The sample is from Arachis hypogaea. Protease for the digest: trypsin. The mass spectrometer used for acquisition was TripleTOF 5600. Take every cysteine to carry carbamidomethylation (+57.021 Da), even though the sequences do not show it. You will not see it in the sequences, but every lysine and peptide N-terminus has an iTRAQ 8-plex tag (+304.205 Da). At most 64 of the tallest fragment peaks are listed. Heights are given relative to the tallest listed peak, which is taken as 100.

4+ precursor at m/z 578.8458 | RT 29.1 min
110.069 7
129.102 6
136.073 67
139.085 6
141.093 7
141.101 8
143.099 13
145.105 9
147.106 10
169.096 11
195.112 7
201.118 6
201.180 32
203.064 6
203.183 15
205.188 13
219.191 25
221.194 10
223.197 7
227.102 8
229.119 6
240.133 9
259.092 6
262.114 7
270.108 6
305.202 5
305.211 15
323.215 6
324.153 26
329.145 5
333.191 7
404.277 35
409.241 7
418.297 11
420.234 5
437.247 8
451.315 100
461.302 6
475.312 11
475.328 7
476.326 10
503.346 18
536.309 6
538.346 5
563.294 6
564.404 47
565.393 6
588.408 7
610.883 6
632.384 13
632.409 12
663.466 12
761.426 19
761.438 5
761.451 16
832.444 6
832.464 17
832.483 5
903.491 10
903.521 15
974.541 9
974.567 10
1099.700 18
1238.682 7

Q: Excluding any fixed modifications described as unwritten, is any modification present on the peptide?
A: No, none.

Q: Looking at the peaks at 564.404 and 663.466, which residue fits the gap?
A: The gap is 99.062, which matches valine (V), residue mass 99.068.

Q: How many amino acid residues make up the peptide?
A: 17 residues.

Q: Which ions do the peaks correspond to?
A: [(451.315, "y1 +K"), (564.404, "y2 +L"), (663.466, "y3 +V"), (1099.700, "y7"), (404.277, "b1 +V"), (503.346, "b2 +V"), (632.384, "b3 +E"), (761.438, "b4 +E"), (832.464, "b5 +A"), (903.521, "b6 +A"), (974.541, "b7 +A"), (832.483, "y14-NH3++"), (240.133, "internal AAP"), (324.153, "internal PPE"), (305.211, "tag ion")]

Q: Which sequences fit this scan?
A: VVEEAAAPAAPPEIVLK - almost certain, 99%

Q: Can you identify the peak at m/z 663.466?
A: m/z 663.466 = y3; the last 3 residues (VLK), charge 1+.

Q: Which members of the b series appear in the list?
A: b1, b2, b3, b4, b5, b6 and b7.

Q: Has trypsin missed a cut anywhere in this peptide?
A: Missed cleavages: none.

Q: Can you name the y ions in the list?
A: y1, y2, y3 and y7.